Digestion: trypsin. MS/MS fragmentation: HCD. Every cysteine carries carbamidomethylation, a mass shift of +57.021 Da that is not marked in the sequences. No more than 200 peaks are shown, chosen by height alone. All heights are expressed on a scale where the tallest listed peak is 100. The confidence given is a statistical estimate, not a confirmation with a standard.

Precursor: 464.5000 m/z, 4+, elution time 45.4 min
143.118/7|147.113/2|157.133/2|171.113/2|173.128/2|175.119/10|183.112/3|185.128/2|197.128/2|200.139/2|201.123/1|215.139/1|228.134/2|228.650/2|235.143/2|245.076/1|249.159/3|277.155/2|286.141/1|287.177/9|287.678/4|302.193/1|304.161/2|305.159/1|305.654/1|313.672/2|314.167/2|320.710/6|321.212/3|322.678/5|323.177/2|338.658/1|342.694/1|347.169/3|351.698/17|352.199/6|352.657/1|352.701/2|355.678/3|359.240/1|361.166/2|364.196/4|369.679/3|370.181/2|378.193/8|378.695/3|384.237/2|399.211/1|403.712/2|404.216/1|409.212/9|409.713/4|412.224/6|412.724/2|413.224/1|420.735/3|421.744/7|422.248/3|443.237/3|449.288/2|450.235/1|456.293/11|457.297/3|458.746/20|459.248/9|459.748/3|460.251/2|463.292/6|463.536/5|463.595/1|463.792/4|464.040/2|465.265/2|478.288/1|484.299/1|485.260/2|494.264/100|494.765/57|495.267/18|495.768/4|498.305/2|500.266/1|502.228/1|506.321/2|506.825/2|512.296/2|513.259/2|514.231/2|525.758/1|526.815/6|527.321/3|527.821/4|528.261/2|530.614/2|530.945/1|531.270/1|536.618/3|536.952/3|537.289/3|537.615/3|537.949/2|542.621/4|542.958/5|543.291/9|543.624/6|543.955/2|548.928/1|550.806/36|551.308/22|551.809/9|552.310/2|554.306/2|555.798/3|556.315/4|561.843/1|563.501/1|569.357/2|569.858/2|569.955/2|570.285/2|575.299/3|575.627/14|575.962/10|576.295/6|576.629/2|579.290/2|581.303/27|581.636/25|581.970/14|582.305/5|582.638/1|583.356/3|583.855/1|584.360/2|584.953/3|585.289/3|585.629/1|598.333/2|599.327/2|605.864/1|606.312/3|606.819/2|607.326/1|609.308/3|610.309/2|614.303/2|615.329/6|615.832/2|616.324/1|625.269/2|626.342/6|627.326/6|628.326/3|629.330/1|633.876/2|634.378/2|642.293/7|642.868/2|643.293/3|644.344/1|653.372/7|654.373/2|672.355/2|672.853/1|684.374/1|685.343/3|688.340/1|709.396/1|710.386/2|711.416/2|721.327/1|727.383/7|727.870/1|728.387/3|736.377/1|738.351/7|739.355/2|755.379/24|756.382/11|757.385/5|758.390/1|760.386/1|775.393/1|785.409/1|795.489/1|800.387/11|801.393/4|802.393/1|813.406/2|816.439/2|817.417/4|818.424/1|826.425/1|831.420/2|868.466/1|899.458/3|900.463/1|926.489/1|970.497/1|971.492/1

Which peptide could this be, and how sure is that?
LNRQNQ(deam)IAVDEIRER (confidence 0.98)

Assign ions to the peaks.
AV-28 internal at 143.118; IA-28 internal at 157.133; AV internal at 171.113; y1 at 175.119; IA internal at 185.128; a2 at 200.139; b2 at 228.134; DE internal at 245.076; AVD internal at 286.141; y4^2+ at 287.177; y4^2+ 13C at 287.678; y2 at 304.161; b5-17^2+ at 305.159; b5^2+ at 313.672; y5-18^2+ at 342.694; y5^2+ at 351.698; y5^2+ 13C at 352.199; y5^2+ 13C2 at 352.701; b6-17^2+ at 369.679; b6-17^2+ 13C at 370.181; b6^2+ at 378.193; b6^2+ 13C at 378.695; b3 at 384.237; NRQ internal at 399.211; y6^2+ at 409.212; y6^2+ 13C at 409.713; y3-17 at 443.237; y7-17^2+ at 450.235; y7^2+ at 458.746; y7^2+ 13C at 459.248; y7^2+ 13C2 at 459.748; y7^2+ 13C3 at 460.251; a4 at 484.299; y8-18^2+ at 485.260; y8^2+ at 494.264; y8^2+ 13C at 494.765; y8^2+ 13C2 at 495.267; y8^2+ 13C3 at 495.768; b4 at 512.296; y13^3+ at 543.291; y13^3+ 13C at 543.624; y13^3+ 13C2 at 543.955; y9^2+ at 550.806; y9^2+ 13C at 551.308; y9^2+ 13C2 at 551.809; y9^2+ 13C3 at 552.310; y4-17 at 556.315; y14^3+ at 581.303; y14^3+ 13C at 581.636; y14^3+ 13C2 at 581.970; y14^3+ 13C3 at 582.305; b5-17 at 609.308; b5-17 13C at 610.309; y10^2+ at 615.329; y10^2+ 13C at 615.832; b5 at 626.342; y11^2+ at 672.355; y11^2+ 13C at 672.853; y5-18 at 684.374; a6 at 727.383; y12-17^2+ at 727.870; a6 13C at 728.387; y12^2+ at 736.377; b6-17 at 738.351; b6-17 13C at 739.355; b6 at 755.379; b6 13C at 756.382; b6 13C2 at 757.385; b6 13C3 at 758.390; y6-17 at 800.387; y6-17 13C at 801.393; y6-17 13C2 at 802.393; y6 at 817.417; y6 13C at 818.424; b7 at 868.466; y7-17 at 899.458; y7-17 13C at 900.463; y8-17 at 970.497; y8-17 13C at 971.492

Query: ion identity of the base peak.
At m/z 494.264: y8^2+, corresponding to the last 8 residues (AVDEIRER), charge 2+.